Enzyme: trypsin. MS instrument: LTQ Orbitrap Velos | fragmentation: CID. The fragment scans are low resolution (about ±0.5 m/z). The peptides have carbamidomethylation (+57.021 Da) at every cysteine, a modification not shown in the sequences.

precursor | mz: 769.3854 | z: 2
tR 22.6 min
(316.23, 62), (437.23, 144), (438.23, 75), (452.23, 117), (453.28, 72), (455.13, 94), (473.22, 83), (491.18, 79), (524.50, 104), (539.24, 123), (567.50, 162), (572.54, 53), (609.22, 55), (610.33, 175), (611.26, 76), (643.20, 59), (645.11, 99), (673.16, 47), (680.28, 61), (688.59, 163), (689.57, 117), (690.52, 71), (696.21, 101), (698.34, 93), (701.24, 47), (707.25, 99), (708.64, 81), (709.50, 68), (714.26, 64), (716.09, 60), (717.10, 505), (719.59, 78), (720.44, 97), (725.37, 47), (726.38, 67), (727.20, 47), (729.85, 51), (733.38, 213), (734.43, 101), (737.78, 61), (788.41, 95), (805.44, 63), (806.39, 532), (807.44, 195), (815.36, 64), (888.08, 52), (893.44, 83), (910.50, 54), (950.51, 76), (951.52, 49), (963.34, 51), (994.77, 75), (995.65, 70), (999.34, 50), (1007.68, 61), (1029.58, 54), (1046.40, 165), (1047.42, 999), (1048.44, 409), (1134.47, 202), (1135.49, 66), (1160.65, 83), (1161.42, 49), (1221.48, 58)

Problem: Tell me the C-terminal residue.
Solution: R = arginine.

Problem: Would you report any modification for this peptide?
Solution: Yes; a heavy SILAC label on R17.

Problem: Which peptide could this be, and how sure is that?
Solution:
1. AASSSSPGSPVASSPSR(+6), probability 99%

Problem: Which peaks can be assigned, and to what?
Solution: 452.23 y4 | 473.22 b6-18 | 491.18 b6 | 524.50 y11^2+ | 539.24 y5 | 610.33 y6 | 645.11 b8 | 698.34 y15^2+ | 714.26 b9-18 | 788.41 y8-18 | 806.39 y8 | 807.44 y8 M+1 | 893.44 y9 | 910.50 b11-18 | 950.51 y10 | 951.52 y10 M+1 | 999.34 b12 | 1029.58 y11-18 | 1047.42 y11 | 1048.44 y11 M+1 | 1134.47 y12 | 1135.49 y12 M+1 | 1221.48 y13

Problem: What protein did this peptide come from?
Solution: Golgi-specific brefeldin A-resistance guanine nucleotide exchange factor 1 (GBF1, Q92538), residues 1777 to 1793.

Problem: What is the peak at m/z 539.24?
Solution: Peak at m/z 539.24, assigned y5: the last 5 residues (SSPSR), charge 1+.

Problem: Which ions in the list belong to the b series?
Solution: b6, b8 and b12.

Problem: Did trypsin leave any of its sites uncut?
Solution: No.